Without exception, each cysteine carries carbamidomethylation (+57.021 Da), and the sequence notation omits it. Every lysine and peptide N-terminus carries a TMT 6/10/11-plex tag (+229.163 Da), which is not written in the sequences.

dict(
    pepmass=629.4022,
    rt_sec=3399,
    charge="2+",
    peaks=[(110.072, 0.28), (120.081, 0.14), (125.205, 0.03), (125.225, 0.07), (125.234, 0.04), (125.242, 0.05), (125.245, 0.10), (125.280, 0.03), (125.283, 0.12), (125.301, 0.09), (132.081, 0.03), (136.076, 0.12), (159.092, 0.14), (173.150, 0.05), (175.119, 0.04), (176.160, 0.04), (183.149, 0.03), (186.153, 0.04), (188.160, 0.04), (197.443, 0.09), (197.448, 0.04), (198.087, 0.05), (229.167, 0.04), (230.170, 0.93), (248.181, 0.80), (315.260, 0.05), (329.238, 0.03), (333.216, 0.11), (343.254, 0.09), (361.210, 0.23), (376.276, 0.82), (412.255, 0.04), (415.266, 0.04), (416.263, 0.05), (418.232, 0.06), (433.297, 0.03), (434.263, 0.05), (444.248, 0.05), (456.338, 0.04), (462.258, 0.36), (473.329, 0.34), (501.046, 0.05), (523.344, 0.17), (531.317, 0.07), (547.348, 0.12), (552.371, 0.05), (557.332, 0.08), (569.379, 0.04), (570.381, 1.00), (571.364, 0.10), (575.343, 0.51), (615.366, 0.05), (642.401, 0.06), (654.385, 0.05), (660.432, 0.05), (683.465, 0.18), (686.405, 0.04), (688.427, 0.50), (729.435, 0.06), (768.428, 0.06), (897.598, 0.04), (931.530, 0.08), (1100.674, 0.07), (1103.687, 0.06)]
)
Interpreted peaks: y(3) 570.381; tag ion 230.170; y(1) 376.276; b(3) 575.343; b(4) 688.427; b(2) 462.258; y(2) 473.329; b(1) 361.210; y(4) 683.465; a(3) 547.348; a(1) 333.216; b(3)-H2O 557.332; a(2) 434.263; a(4) 660.432; y(3)-H2O 552.371; b(2)-H2O 444.248; y(6) 897.598
Best candidate: MTILPPK
ID confidence: firm, 99%
PTMs: only the fixed ones; Molecular formula: C53[13C]8H106N10[15N]2O13S; Calculated monoisotopic mass: 1256.7932 Da; Bonds covered: 6 of 6; Protein's organism: Gadus morhua

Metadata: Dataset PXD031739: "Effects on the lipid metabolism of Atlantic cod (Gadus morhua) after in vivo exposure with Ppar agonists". Sample from Gadus morhua. Sample details: material: liver. The digest was prepared with trypsin. Spectra were recorded on Q Exactive using HCD fragmentation.